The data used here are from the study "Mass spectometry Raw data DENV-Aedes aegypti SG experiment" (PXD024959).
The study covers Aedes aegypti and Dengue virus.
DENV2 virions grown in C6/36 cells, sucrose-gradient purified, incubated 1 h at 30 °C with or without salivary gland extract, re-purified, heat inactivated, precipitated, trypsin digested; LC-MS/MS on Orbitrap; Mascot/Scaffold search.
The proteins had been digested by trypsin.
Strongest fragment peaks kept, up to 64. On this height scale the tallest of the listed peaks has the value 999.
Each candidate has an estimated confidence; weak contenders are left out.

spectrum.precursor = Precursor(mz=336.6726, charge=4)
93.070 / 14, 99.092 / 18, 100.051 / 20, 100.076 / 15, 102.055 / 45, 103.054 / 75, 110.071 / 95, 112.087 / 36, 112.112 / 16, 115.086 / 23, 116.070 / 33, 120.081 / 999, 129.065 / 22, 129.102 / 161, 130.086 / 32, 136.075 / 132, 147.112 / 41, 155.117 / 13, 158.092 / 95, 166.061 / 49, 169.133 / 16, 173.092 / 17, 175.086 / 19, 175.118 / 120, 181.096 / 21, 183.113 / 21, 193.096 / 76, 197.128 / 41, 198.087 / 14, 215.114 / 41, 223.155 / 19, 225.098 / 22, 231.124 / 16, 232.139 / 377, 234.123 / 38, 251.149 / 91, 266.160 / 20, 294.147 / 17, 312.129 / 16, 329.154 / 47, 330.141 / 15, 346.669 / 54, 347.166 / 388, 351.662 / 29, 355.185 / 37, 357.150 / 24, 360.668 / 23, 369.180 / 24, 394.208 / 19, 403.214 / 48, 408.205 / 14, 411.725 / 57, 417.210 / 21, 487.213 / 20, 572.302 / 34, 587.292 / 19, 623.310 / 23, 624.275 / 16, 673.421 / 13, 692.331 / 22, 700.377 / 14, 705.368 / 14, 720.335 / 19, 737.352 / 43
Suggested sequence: IHKDENLFDGR [secure, 99%]
PTMs: none; Monoisotopic mass: 1342.6630 Da; Precursor mass error: -1.2 ppm; Bonds covered: 6 of 10; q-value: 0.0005; Observed mass: 1342.661 Da; Order not fixed by the main ion series: I1-H2, K3-E5, L7-F8
What each peak is: {"175.118": "y1+", "232.139": "y2+", "347.166": "y3+", "251.149": "b2+", "623.310": "b5+", "737.352": "b6+", "369.180": "b6++", "158.092": "y1-NH3+", "215.114": "y2-NH3+", "329.154": "y3-H2O+", "330.141": "y3-NH3+", "720.335": "b6-NH3+", "360.668": "b6-NH3++", "417.210": "b7-NH3++", "223.155": "a2+", "266.160": "int HK", "487.213": "int KDEN", "102.055": "Imm-E", "110.071": "Imm-H", "112.087": "Imm-R-NH3", "120.081": "Imm-F"}